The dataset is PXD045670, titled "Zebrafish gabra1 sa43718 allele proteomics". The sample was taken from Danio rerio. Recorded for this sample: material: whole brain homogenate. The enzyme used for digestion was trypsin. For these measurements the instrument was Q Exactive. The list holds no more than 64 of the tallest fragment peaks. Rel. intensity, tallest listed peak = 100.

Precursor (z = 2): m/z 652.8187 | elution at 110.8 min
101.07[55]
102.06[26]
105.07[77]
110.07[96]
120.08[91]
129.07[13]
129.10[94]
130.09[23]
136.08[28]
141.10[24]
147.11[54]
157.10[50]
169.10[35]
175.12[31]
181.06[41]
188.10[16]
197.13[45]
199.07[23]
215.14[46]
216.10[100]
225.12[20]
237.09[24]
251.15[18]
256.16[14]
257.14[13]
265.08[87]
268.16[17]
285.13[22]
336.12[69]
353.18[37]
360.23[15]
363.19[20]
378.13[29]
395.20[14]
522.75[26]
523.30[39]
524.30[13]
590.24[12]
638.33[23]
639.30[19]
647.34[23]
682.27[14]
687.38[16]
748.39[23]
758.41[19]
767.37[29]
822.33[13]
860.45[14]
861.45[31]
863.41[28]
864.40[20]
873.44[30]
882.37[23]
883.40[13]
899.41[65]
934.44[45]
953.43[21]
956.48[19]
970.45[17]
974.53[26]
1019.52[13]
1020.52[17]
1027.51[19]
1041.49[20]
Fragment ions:
129.10 y1-H2O+
101.07 immonium Q
147.11 y1+
215.14 a2+
934.44 y9+
353.18 b3-H2O+
863.41 y8+
102.06 a1+
522.75 y10-H2O++
130.09 y1-NH3+
748.39 y7+
647.34 y6+
363.19 y3+
225.12 b2-H2O+
Candidates:
1. ELQADTGNLTDK 0.99
Modified residues: none | Molecular formula: C53H89N15O23 | Matched intensity: 25% | Bond coverage: 6 of 11 | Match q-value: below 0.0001 | From protein: N-alpha-acetyltransferase 15, NatA auxiliary subunit b (naa15b, A0A0R4I9S5) | Observed mass: 1303.623 Da